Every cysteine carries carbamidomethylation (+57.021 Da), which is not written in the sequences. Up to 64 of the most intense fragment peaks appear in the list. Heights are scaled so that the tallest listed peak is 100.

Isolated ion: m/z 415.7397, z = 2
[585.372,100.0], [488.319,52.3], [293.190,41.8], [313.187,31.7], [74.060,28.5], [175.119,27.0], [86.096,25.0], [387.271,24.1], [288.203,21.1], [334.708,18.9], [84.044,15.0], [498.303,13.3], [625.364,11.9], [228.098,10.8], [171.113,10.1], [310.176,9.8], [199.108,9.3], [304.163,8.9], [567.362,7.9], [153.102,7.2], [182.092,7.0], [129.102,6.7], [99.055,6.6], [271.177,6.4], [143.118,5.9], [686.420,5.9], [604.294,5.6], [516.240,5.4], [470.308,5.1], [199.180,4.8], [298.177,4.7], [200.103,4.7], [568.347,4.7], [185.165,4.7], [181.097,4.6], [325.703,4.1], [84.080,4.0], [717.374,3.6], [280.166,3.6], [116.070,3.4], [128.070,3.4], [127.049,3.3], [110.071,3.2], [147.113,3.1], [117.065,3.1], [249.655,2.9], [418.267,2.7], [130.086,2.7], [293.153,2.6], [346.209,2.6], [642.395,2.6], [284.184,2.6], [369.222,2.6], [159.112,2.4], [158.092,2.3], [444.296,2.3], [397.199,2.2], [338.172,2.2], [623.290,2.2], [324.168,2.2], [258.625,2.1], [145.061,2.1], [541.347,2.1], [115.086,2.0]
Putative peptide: GSTPTVLR [firm]
PTMs: none
Elemental formula: C35H63N11O12
Monoisotopic mass: 829.4658 Da
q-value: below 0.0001
Protein match: 2-oxoglutarate/malate translocase OMT (OMT, A0A125YNC4)
Position in protein: 193-200
Species: Toxoplasma gondii
Residues the ladder does not order: G1-S2
Peak assignments: 175.12 is y1 +R, 288.20 is y2 +L, 387.27 is y3 +V, 488.32 is y4 +T, 585.37 is y5 +P, 293.19 is y5 2+, 686.42 is y6 +T, 145.06 is b2 +GS, 158.09 is y1-NH3, 271.18 is y2-NH3, 470.31 is y4-H2O, 567.36 is y5-H2O, 568.35 is y5-NH3, 284.18 is y5-H2O 2+, 334.71 is y6-H2O 2+, 127.05 is b2-H2O, 228.10 is b3-H2O, 117.07 is a2, 171.11 is internal TP-CO, 181.10 is internal TP-H2O, 199.11 is internal TP, 280.17 is internal PTV-H2O, 298.18 is internal PTV, 74.06 is immonium T, 86.10 is immonium L/I

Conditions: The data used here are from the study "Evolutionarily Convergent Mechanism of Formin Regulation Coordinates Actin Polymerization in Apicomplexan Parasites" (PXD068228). Sample organism: Toxoplasma gondii ME49. Proteolytic enzyme: trypsin. Instrument | Orbitrap Eclipse.